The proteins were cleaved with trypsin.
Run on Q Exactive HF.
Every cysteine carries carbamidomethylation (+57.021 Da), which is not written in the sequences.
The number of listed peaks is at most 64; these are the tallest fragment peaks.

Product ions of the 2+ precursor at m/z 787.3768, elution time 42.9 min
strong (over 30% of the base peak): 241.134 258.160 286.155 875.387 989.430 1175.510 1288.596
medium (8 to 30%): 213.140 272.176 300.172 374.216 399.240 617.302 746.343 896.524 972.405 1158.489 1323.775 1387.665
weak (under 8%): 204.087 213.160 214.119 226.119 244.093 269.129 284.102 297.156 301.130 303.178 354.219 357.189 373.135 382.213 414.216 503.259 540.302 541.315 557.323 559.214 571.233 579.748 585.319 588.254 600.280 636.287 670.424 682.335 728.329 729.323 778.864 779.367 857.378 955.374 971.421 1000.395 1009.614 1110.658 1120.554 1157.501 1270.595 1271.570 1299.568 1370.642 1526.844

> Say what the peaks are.
258.160	a2
1288.596	y10
1175.510	y9
989.430	y8
286.155	b2
875.387	y7
746.343	y6
617.302	y5
399.240	b3
374.216	y3
972.405	y8-NH3
300.172	int LW
272.176	int LW-CO
1387.665	y11
1158.489	y9-NH3
1271.570	b10
503.259	y4
303.178	y2
244.093	int NE
857.378	y7-H2O
779.367	parent-NH3^2 M+1
971.421	y8-H2O
301.130	int WN
600.280	y5-NH3
585.319	b4
728.329	y6-H2O
414.216	int LWN
729.323	y6-NH3
579.748	y9-NH3^2
778.864	parent-NH3^2
636.287	y10-NH3^2
373.135	int NEE
682.335	b5-NH3
557.323	a4
357.189	y3-NH3
559.214	int WNEE
1370.642	y11-NH3
213.160	int VL
1270.595	y10-H2O
588.254	y9^2
1157.501	y9-H2O

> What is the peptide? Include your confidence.
WVLWNEENEAQR - 99%

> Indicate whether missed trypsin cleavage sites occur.
It has none.

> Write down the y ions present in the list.
y2, y3, y4, y5, y6, y7, y8, y9, y10 and y11.

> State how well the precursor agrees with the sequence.
A theoretical m/z of 787.3733 puts the error at +4.4 ppm.